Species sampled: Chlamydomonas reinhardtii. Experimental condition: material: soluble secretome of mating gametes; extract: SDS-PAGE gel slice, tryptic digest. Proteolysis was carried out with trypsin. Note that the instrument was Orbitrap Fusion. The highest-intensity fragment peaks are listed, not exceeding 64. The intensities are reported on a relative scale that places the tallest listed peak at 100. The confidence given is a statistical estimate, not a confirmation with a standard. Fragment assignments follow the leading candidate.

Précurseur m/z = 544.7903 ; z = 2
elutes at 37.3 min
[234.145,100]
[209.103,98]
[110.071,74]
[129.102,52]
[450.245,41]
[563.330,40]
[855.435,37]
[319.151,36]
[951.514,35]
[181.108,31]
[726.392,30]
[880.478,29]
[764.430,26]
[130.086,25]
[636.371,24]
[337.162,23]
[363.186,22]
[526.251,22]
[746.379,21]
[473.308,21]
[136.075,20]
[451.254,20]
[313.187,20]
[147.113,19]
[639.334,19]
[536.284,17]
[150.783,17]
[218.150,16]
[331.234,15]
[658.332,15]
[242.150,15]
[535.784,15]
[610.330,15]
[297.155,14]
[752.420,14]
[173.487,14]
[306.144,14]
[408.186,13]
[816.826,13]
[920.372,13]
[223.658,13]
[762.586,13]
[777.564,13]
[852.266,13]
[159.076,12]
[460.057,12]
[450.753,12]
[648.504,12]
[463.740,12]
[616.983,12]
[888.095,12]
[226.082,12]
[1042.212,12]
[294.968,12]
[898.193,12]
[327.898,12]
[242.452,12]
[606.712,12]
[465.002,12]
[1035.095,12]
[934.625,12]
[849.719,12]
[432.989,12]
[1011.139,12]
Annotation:
y1 147.113
y2 234.145
y3 363.186
y4 526.251
y5 639.334
y6 752.420
y7 880.478
y8 951.514
b2 209.103
b3 337.162
b4 450.245
b5 563.330
b6 726.392
b7 855.435
y1-H2O 129.102
y1-NH3 130.086
b3-H2O 319.151
a2 181.108
prec-H2O^2 535.784
internal QL 242.150
internal AQL 313.187
imm H 110.071
imm Y 136.075
prec-H2O^2 13C 536.284
Likeliest peptide: HAQLLYESK
Assignment confidence: 99%
PTMs: none
Molecular formula: C49H77N13O15
Precursor mass error: -0.1 ppm
Explained intensity: 60%
Cleavages seen: 8 of 8
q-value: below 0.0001
Residues the ladder does not order: none